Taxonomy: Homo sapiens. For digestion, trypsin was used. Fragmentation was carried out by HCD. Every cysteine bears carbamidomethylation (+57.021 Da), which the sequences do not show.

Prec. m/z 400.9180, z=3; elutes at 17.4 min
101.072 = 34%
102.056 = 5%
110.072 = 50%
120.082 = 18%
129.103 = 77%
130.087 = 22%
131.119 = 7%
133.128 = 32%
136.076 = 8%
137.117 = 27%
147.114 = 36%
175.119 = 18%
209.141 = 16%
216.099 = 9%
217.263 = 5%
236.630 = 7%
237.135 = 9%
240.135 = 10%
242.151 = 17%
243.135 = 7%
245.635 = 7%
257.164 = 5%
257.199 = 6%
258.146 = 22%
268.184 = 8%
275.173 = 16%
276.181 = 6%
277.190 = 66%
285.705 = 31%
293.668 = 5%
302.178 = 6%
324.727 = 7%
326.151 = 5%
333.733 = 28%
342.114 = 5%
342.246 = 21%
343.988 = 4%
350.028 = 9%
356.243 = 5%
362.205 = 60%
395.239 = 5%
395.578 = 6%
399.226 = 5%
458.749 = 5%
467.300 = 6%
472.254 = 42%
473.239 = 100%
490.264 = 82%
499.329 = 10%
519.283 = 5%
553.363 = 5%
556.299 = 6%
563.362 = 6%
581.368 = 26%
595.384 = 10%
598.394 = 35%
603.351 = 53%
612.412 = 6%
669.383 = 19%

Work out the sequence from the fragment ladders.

With m/z 400.9180 and charge 3+, the precursor has a neutral mass of 1199.732 Da.

y-ion series, C-terminus onward, starting at 19.018 (water plus a proton):
y1 147.114: +128.096 = K
y2 275.173: +128.059 = Q
y3 362.205: +87.032 = S
y4 490.264: +128.059 = Q
y5 603.351: +113.087 = L/I
Gap from the last y ion to MH+: 597.39 = an unassigned stretch

b ladder from the N-terminus, baseline proton = 1.007:
b2 257.199: +256.192 = perhaps K + K
b4 499.329: +242.130 = possibly E + L/I, or K + N (order not shown)
b5 598.394: +99.065 = V

Combined: <256.192><242.130>VLQSQK. These steps give only the mass of each gap. I and L are not distinguished.

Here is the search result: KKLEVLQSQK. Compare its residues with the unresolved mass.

KK accounts for the 256.192 gap (calc. 256.190).
LE accounts for the 242.130 gap (calc. 242.127).
Its calculated mass is 1199.724 Da, and the precursor gives 1199.732.

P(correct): 99%
Marked peaks: 101.07 Q immonium; 102.06 E immonium; 129.10 b2++; 130.09 y1-NH3; 147.11 y1; 216.10 int QS; 236.63 y4-H2O++; 242.15 int LQ; 243.14 int LE; 245.64 y4++; 257.16 y2-H2O; 257.20 b2; 258.15 y2-NH3; 275.17 y2; 293.67 y5-NH3++; 302.18 y5++; 356.24 b6++; 362.21 y3; 395.24 parent-NH3+++; 472.25 y4-H2O; 473.24 y4-NH3; 490.26 y4; 499.33 b4; 581.37 b5-NH3; 598.39 b5; 603.35 y5